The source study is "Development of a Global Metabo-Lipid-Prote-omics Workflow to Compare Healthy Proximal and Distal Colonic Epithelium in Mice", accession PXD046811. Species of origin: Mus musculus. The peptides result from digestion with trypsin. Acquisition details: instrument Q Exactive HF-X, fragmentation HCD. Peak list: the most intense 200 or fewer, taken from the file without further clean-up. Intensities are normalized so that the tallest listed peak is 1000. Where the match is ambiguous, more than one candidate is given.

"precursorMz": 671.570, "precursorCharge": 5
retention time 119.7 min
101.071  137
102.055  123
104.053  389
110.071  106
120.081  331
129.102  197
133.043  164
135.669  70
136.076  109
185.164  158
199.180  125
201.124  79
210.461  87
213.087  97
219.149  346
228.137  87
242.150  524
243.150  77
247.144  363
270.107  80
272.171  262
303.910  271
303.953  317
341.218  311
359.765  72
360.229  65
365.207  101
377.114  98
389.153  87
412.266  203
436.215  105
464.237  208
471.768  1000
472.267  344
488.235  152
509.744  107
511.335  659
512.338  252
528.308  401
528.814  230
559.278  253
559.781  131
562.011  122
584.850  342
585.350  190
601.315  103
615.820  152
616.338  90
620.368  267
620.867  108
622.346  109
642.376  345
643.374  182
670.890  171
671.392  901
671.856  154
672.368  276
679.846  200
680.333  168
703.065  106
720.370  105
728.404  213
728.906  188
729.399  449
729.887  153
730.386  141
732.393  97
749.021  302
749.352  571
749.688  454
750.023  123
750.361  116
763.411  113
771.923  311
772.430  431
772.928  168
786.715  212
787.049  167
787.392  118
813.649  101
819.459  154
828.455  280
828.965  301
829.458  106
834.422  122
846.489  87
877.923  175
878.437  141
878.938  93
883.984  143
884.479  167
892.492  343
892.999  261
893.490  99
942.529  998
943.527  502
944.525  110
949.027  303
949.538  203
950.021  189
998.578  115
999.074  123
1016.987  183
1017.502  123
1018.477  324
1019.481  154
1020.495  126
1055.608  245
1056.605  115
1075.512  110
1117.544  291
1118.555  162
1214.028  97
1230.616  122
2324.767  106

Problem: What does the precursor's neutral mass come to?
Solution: 3352.814 Da [(m/z − 1.00728) × 5].

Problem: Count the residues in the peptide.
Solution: A total of 30 residues.

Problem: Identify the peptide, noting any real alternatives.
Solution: RALAVMSC[Carbamidomethyl]EVLQVLQLSDTAIIPISHHVPR
Certainty: 99%
Runners-up: none

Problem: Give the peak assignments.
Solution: 471.768 y(8)^2, 942.529 y(8), 511.335 b(5), 242.150 internal LQ, 943.527 y(8)+i, 729.399 b(7), 772.430 y(14)^2+i, 528.308 y(9)^2, 104.053 Imm-M, 642.376 b(6), 472.267 y(8)^2+i, 892.492 y(16)^2, 584.850 y(10)^2, 1018.477 b(9), 341.218 internal VLQ, 771.923 y(14)^2, 949.027 y(17)^2, 1117.544 b(10), 828.455 y(15)^2, 620.368 y(11)^2, 272.171 y(2), 892.999 y(16)^2+i, 559.278 b(10)^2, 512.338 b(5)+i, 1055.608 y(9), 528.814 y(9)^2+i, 728.404 y(13)^2, 412.266 b(4), 679.846 b(12)^2, 585.350 y(10)^2+i, 728.906 y(13)^2+i, 643.374 b(6)+i, 772.928 y(14)^2+2i, 884.479 y(16)-NH3^2+i, 133.043 Imm-C(cam), 1118.555 b(10)+i, 819.459 y(15)-H2O^2, 1019.481 b(9)+i, 615.820 b(11)^2, 883.984 y(16)-NH3^2, 101.071 Imm-Q, 559.781 b(10)^2+i, 999.074 y(18)^2+i, 102.055 Imm-E, 1230.616 b(11), 1056.605 y(9)+i, 998.578 y(18)^2, 763.411 y(14)-NH3^2, 944.525 y(8)+2i, 620.867 y(11)^2+i, 509.744 b(9)^2, 110.071 Imm-H, 436.215 b(8)-H2O^2, 720.370 b(13)-H2O^2, 365.207 b(7)^2, 377.114 internal SC[Carbamidomethyl]E, 732.393 y(6), 201.124 internal LS, 243.150 internal LQ+i

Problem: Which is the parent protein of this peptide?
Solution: Coronin-7 (Coro7, Q9D2V7), residues 318 to 347.

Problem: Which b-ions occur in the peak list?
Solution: b4, b5, b6, b7, b9, b10, b11 and b12.